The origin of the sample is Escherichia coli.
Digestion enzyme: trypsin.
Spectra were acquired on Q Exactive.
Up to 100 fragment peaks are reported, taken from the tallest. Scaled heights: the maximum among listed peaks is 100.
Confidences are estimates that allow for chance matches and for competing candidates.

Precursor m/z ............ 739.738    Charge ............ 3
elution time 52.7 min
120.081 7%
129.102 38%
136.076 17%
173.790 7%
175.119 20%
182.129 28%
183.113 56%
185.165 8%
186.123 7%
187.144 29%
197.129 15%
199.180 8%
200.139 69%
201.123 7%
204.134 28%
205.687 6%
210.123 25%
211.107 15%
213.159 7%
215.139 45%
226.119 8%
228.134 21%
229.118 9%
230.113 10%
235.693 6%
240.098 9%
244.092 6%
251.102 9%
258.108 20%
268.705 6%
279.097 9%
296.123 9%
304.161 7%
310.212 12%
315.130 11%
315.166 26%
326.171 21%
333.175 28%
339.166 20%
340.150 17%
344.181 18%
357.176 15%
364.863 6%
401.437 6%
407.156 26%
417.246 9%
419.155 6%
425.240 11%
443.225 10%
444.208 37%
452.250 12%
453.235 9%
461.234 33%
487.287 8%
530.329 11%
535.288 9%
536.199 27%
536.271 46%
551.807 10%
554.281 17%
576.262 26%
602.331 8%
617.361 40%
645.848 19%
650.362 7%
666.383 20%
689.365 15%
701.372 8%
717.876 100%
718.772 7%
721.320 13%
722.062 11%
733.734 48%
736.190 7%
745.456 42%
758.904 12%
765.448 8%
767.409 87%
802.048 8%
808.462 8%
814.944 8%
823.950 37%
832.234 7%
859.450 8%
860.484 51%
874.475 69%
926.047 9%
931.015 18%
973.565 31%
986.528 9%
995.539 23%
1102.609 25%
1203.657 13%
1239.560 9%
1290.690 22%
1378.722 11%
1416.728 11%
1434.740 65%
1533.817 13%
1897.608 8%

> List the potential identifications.
QVELTLVGSSTELDKSLIER
Confidence: 0.99
Other possibilities: none in contention

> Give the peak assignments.
175.119 (y1+); 183.113 (internal SL-H2O); 185.165 (internal LV-CO); 187.144 (internal LT-CO); 197.129 (internal LT-H2O); 200.139 (a2+); 201.123 (internal SL); 210.123 (b2-H2O+); 211.107 (b2-NH3+); 213.159 (internal LV); 215.139 (internal LT); 228.134 (b2+); 229.118 (internal VE); 304.161 (y2+); 326.171 (internal ELT-H2O); 339.166 (b3-H2O+); 340.150 (b3-NH3+); 344.181 (internal ELT); 357.176 (b3+); 417.246 (y3+); 452.250 (b4-H2O+); 453.235 (b4-NH3+); 487.287 (y8++); 530.329 (y4+); 551.807 (y9++); 554.281 (b5-NH3+); 602.331 (y10++); 617.361 (y5+); 645.848 (y11++); 666.383 (b6-H2O+); 689.365 (y12++); 717.876 (y13++); 733.734 (p-H2O+++); 745.456 (y6+); 765.448 (b7-H2O+); 767.409 (y14++); 814.944 (y15-H2O++); 823.950 (y15++); 860.484 (y7+); 874.475 (y16++); 931.015 (y17++); 973.565 (y8+); 986.528 (y18-H2O++); 995.539 (y18++); 1102.609 (y9+); 1203.657 (y10+); 1290.690 (y11+); 1416.728 (y13-H2O+); 1434.740 (y13+); 1533.817 (y14+)